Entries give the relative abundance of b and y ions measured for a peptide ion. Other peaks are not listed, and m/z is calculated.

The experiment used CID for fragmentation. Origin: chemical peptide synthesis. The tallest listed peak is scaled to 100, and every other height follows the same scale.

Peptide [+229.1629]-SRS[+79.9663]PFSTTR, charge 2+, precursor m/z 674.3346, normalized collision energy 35
276.167 10 y2
317.202 4 b1
354.687 3 y6++
369.181 3 b4++
377.214 14 y3
438.187 2 y7++
442.715 4 b5++
464.246 12 y4
473.303 30 b2
486.231 21 b6++
516.237 5 y8++
536.755 4 b7++
587.279 15 b8++
611.315 100 y5
640.302 9 b3
708.367 82 y6
737.354 2 b4
875.366 12 y7
884.423 9 b5
971.455 2 b6
1031.467 4 y8
1173.550 3 b8

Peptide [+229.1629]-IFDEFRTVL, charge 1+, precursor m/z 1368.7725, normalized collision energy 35
488.319 2 y4
490.323 4 b2
605.350 44 b3
635.388 43 y5
734.392 15 b4
764.430 100 y6
879.457 7 y7
881.461 12 b5
1026.526 5 y8
1037.562 28 b6
1138.609 13 b7
1237.678 24 b8

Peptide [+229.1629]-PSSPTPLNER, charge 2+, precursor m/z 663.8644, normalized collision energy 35
304.162 3 y2
365.198 3 y6++
414.255 36 b2
418.204 4 y3
457.241 1 y8++
501.287 57 b3
531.289 3 y4
598.340 1 b4
628.341 33 y5
699.387 89 b5
729.389 7 y6
796.440 1 b6
826.442 100 y7
909.524 30 b7
913.474 37 y8
1000.506 20 y9
1023.567 20 b8
1152.610 62 b9

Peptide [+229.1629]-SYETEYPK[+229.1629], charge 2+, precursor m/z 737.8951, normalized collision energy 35
317.202 13 b1
376.276 28 y1
473.328 100 y2
480.266 11 b2
498.266 1 y6++
609.308 39 b3
636.392 38 y3
710.356 16 b4
765.434 8 y4
839.398 48 b5
866.482 22 y5
995.525 7 y6
1002.462 36 b6
1099.515 1 b7
1158.588 4 y7

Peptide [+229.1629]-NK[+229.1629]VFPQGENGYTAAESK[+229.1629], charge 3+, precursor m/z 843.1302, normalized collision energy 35
344.213 4 b1
351.239 8 b2++
376.276 14 y1
400.773 30 b3++
418.240 1 y6++
463.308 53 y2
474.308 67 b4++
522.834 4 b5++
586.863 47 b6++
592.350 50 y3
615.374 17 b7++
649.825 2 y10++
663.387 74 y4
678.336 2 y11++
679.895 39 b8++
701.471 14 b2
734.425 73 y5
736.917 51 b9++
742.365 1 y12++
765.427 100 b10++
790.891 51 y13++
800.539 31 b3
835.472 48 y6
846.959 20 b11++
864.426 11 y14++
897.483 40 b12++
933.002 59 b13++
947.608 77 b4
968.520 54 b14++
998.536 17 y7
1033.041 53 b15++
1044.661 2 b5
1055.557 28 y8
1076.557 16 b16++
1092.589 6 y16++
1169.600 25 y9
1172.719 13 b6
1229.741 3 b7
1298.643 5 y10
1355.664 15 y11
1358.783 8 b8
1472.826 2 b9
1483.723 1 y12
1529.848 2 b10
1580.775 22 y13
1692.911 2 b11
1727.844 3 y14

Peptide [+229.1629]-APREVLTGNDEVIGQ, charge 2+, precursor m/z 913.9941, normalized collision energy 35
301.207 3 b1
317.182 1 y3
498.806 1 b7++
554.361 1 b3
584.338 3 b9++
641.851 72 b10++
683.404 4 b4
706.373 86 b11++
755.907 100 b12++
763.894 1 y14++
782.472 5 b5
812.449 67 b13++
831.384 2 y8
840.960 38 b14++
895.556 7 b6
996.604 5 b7
1045.516 1 y10
1053.625 2 b8
1167.668 3 b9
1282.695 10 b10
1411.738 9 b11
1510.806 15 b12
1526.781 9 y14
1623.890 3 b13
1680.912 3 b14

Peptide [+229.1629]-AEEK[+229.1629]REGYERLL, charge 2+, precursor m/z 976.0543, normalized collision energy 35
301.207 4 b1
401.287 29 y3
430.250 18 b2
530.330 4 y4
559.292 31 b3
601.351 7 b6++
629.861 4 b7++
693.393 4 y5
696.912 69 y9++
711.393 4 b8++
750.414 73 y6
761.433 62 y10++
775.914 29 b9++
825.954 9 y11++
853.965 100 b10++
879.457 29 y7
910.507 76 b11++
916.550 11 b4
1035.558 4 y8
1072.651 20 b5
1201.694 47 b6
1258.716 4 b7
1392.816 33 y9
1421.779 4 b8
1521.859 7 y10
1550.822 38 b9